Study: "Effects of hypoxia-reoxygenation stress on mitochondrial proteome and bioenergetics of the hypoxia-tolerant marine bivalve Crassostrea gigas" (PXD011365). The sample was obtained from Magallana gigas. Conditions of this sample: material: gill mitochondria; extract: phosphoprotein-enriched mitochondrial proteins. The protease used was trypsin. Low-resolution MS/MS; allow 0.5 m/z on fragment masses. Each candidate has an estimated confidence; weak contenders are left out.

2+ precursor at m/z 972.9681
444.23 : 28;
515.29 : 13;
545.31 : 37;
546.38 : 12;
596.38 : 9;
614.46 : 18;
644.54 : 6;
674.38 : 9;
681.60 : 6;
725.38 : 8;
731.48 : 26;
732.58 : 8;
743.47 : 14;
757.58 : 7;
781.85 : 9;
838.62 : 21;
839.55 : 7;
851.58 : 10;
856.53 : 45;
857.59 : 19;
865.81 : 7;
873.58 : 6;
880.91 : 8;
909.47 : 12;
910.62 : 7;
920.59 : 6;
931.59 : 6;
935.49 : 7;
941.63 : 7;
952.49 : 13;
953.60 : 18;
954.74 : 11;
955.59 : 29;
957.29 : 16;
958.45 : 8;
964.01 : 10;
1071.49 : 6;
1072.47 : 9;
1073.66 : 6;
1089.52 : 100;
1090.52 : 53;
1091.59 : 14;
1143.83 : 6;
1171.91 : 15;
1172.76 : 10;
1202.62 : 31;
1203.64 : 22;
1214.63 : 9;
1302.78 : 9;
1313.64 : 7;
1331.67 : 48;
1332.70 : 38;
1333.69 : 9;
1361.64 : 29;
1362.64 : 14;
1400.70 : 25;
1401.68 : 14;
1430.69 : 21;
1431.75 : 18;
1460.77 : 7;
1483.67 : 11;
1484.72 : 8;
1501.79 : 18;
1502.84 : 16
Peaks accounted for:
* 444.23 = y4
* 545.31 = y5 +T
* 674.38 = y6 +E
* 731.48 = y7 +G
* 1089.52 = y10 +NPF
* 1202.62 = y11 +I
* 1331.67 = y12 +E
* 1430.69 = y13 +V
* 865.81 = y16^2 +ATQ
* 515.29 = b5
* 614.46 = b6 +V
* 743.47 = b7 +E
* 856.53 = b8 +I
* 1214.63 = b11 +NPF
* 1400.70 = b13 +GE
* 1501.79 = b14 +T
* 1071.49 = y10-H2O
* 1072.47 = y10-NH3
* 1313.64 = y12-H2O
* 596.38 = b6-H2O
* 725.38 = b7-H2O
* 838.62 = b8-H2O
* 952.49 = b9-H2O
* 1483.67 = b14-H2O
* 964.01 = parent-H2O^2
* 546.38 = y5+i
* 732.58 = y7+i
* 857.59 = b8+i
* 1073.66 = y10-NH3+i
* 1090.52 = y10+i
* 1203.64 = y11+i
* 1332.70 = y12+i
* 1401.68 = b13+i
* 1431.75 = y13+i
* 1502.84 = b14+i
Ranking: {"VDATQVEINPFGETPDGR": "99%"}
PTMs: none
Calculated monoisotopic mass: 1943.9225 Da
Matched intensity: 71%
Backbone bonds with an ion: 9 of 17
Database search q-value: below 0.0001
Neutral mass: 1943.922 Da